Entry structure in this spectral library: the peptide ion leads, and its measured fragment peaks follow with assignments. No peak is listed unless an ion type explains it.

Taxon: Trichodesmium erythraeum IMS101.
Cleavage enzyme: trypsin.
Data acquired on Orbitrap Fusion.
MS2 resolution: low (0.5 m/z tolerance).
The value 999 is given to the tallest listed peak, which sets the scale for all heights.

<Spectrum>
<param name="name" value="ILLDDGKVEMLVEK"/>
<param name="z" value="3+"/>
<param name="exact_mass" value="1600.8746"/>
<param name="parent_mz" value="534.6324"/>
<mass>129.2 147.2 199.2 227.2 258.2 276.2 375.2 516.8 574.3 619.3 631.8 688.3 745.4 748.4 749.3 847.4 848.4</mass>
<int>663 260 999 379 310 336 203 143 260 154 291 410 229 371 151 508 260</int>
<ann>"y1-H2O" "y1" "a2" "b2" "y2-H2O" "y2" "y3" "y9^2" "y10^2" "y5" "y11^2" "y12^2" "y13^2" "y6" "y6 iso1" "y7" "y7 iso1"</ann>
</Spectrum>
How sure: 99%